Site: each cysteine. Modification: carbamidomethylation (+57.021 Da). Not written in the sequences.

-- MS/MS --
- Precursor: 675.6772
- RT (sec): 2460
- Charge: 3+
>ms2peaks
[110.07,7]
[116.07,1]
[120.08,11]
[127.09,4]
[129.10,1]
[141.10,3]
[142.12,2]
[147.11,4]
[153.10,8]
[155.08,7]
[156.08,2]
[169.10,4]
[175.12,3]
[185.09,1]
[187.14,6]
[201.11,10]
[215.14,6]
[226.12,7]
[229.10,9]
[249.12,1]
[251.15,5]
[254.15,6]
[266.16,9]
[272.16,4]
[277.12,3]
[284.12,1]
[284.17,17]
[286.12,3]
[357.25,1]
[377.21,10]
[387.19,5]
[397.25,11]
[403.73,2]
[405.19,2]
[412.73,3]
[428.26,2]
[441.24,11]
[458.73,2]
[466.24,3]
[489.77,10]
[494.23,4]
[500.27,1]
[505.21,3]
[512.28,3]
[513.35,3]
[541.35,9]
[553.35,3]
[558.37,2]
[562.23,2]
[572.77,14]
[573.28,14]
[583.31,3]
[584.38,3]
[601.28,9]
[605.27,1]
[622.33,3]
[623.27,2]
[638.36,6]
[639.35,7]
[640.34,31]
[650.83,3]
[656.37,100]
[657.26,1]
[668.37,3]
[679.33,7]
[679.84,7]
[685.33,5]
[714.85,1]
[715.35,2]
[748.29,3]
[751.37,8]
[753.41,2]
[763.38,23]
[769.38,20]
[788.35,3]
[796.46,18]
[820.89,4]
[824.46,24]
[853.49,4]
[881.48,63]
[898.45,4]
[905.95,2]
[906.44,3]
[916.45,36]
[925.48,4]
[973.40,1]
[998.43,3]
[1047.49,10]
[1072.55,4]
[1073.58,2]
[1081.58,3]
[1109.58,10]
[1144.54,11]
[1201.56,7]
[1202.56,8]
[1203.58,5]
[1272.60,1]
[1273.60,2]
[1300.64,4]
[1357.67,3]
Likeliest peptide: RITGLDPAGPMFEGADIHK
Posterior probability: 0.99
PTMs: none; Chemical formula: C89H141N25O27S; Theoretical neutral mass: 2024.0149 Da; Mass error: -2.6 ppm; Share of listed intensity explained: 80%; Bonds covered: 15 of 18; Source protein: Endothelial lipase (LIPG, Q9Y5X9); Taxon: Homo sapiens; Order taken from the database: R1-G4
Peak assignments: imm. H = 110.07; imm. F = 120.08; b2-NH3++ = 127.09; y1-H2O = 129.10; PA-CO internal = 141.10; y1 = 147.11; GP internal = 155.08; PA internal = 169.10; IT-CO internal = 187.14; PM-CO internal = 201.11; IT internal = 215.14; PAG internal = 226.12; PM internal = 229.10; FE-CO internal = 249.12; IH internal = 251.15; ITG-H2O internal = 254.15; y2-H2O = 266.16; ITG internal = 272.16; FE internal = 277.12; DPA internal = 284.12; y2 = 284.17; GPM internal = 286.12; b7++ = 377.21; TGLD internal = 387.19; y3 = 397.25; b8-H2O++ = 403.73; b8++ = 412.73; b4 = 428.26; b9++ = 441.24; y8++ = 458.73; b10++ = 489.77; PMFE internal = 505.21; y4 = 512.28; a5 = 513.35; b5 = 541.35; PMFEG internal = 562.23; y10++ = 572.77; y10++ iso1 = 573.28; y5 = 583.31; y11++ = 601.28; y6-H2O = 622.33; b6-H2O = 638.36; b6-NH3 = 639.35; y6 = 640.34; b6 = 656.37; y13++ = 685.33; y7-H2O = 751.37; y7 = 769.38; b8 = 824.46; a9 = 853.49; b9 = 881.48; y8-H2O = 898.45; y8 = 916.45; y9 = 1047.49; a11 = 1081.58; b11 = 1109.58; y10 = 1144.54; y11 = 1201.56; y11 iso1 = 1202.56; y12 = 1272.60

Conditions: The material is from Homo sapiens. Tandem mass spectra were obtained by HCD.